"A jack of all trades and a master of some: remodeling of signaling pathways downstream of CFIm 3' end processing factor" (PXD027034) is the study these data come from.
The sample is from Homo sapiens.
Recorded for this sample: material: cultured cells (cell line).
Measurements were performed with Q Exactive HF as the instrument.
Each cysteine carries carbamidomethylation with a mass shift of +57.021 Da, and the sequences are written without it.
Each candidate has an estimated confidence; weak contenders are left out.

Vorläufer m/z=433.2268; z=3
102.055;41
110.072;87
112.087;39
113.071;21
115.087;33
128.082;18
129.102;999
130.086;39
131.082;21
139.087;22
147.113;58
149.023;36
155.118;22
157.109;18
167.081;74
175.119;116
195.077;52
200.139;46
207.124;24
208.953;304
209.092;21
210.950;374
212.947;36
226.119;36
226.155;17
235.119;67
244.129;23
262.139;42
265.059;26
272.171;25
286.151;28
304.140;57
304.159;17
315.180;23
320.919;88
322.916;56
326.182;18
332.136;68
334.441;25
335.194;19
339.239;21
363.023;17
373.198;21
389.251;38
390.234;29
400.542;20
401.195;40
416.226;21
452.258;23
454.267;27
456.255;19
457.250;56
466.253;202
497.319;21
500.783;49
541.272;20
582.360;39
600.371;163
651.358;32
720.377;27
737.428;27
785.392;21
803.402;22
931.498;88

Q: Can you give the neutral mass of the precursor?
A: Evaluating 3 × (m/z − 1.00728) gives 1296.659 Da.

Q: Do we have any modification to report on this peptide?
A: Yes. Present: phosphorylation on S4.

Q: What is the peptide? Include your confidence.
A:
- AKPS[Phospho]PHPIKDK (secure)

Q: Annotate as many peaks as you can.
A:
110.072,imm H
129.102,y1-H2O
130.086,y1-NH3
147.113,y1
200.139,b2
244.129,y2-H2O
262.139,y2
390.234,y3
452.258,y8-H3PO4^2
500.783,y9-H3PO4^2
582.360,y5-H2O
600.371,y5
737.428,y6

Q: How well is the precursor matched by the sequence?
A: The calculated m/z equals 433.2270; accordingly, the error equals -0.4 ppm.

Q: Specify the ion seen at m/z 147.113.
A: m/z 147.113 is identified as y1, representing the last residue (K), charge 1+.

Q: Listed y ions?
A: y1, y2, y3, y5 and y6.

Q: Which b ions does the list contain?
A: b2.